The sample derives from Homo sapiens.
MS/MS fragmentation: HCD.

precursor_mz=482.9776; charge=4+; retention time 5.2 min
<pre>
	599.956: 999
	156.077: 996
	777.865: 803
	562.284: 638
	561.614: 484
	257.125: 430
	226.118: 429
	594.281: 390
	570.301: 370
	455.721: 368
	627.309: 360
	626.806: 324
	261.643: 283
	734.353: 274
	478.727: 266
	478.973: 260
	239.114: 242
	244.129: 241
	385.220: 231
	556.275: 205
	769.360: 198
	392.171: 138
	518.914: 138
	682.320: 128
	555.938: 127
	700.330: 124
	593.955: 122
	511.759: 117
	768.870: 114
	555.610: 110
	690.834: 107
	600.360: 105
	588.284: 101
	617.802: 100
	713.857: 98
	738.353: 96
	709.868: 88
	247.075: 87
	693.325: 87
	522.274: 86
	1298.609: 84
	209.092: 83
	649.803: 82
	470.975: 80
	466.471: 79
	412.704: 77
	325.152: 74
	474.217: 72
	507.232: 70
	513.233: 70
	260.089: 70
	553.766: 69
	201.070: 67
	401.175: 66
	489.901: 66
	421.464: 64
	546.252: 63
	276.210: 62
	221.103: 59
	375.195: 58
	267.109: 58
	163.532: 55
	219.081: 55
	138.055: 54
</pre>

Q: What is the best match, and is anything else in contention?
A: MDKSSQETQRSEHKTH (0.99)

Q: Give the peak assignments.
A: 156.077 = y1, 219.081 = a2, 239.114 = y2-H2O, 244.129 = internal DK, 247.075 = b2, 257.125 = y2, 261.643 = y4(2+), 267.109 = internal EH, 375.195 = y9(3+), 385.220 = y3, 421.464 = y14(4+), 478.727 = precursor-NH3(4+), 489.901 = y12(3+), 511.759 = y8(2+), 518.914 = y13(3+), 522.274 = y4, 553.766 = y9-NH3(2+), 561.614 = y14(3+), 562.284 = y9(2+), 599.956 = y15(3+), 617.802 = y10-H2O(2+), 626.806 = y10(2+), 627.309 = y10(2+) isotope, 682.320 = y11-NH3(2+), 690.834 = y11(2+), 734.353 = y12(2+), 738.353 = y6, 768.870 = y13-H2O(2+), 769.360 = y13-NH3(2+), 777.865 = y13(2+)